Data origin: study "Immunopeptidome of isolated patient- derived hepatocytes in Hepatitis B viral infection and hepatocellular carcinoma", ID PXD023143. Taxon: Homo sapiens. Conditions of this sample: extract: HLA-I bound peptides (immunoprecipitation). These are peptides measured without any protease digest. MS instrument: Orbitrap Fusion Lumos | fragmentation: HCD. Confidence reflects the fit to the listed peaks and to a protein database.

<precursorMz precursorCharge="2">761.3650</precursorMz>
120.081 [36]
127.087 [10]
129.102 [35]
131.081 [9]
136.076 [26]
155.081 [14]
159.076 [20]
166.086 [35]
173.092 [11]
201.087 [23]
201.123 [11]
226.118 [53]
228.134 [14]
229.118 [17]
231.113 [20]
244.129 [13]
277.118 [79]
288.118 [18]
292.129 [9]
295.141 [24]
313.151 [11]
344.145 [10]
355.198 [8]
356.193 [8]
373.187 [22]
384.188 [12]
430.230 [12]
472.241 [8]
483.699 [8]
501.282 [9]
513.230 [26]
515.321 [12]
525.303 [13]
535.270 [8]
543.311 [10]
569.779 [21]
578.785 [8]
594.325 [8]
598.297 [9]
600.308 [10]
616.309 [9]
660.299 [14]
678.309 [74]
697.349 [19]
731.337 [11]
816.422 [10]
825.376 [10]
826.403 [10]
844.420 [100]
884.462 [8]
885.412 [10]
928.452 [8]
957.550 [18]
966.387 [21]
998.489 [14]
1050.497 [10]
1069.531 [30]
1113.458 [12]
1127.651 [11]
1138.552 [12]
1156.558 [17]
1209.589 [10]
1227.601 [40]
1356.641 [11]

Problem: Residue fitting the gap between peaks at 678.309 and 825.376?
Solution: It works out to 147.067, which fits phenylalanine (F) (residue mass 147.068).

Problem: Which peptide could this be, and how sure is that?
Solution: LDDKPQFPGASAEF
Confidence: 99%

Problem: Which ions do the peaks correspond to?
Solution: y1 at 166.086, y7 at 678.309, y8 at 825.376, y10 at 1050.497, b2 at 229.118, b3 at 344.145, b4 at 472.241, b6 at 697.349, b7 at 844.420, b9 at 998.489, b10 at 1069.531, b10^2 at 535.270, b11 at 1156.558, b11^2 at 578.785, b12 at 1227.601, b13 at 1356.641, y2-18 at 277.118, y7-18 at 660.299, b7-18 at 826.403, b11-18 at 1138.552, b11-18^2 at 569.779, b12-18 at 1209.589, a2 at 201.123, a7 at 816.422, PG-28 internal at 127.087, AS-28 internal at 131.081, PG internal at 155.081, AS internal at 159.076, AE-28 internal at 173.092, AE internal at 201.087, PQ internal at 226.118, DK internal at 244.129, SAE internal at 288.118, PGAS internal at 313.151, PQF internal at 373.187, PGASA internal at 384.188, KPQF internal at 501.282, PGASAE internal at 513.230, PQFPGA internal at 598.297, imm F at 120.081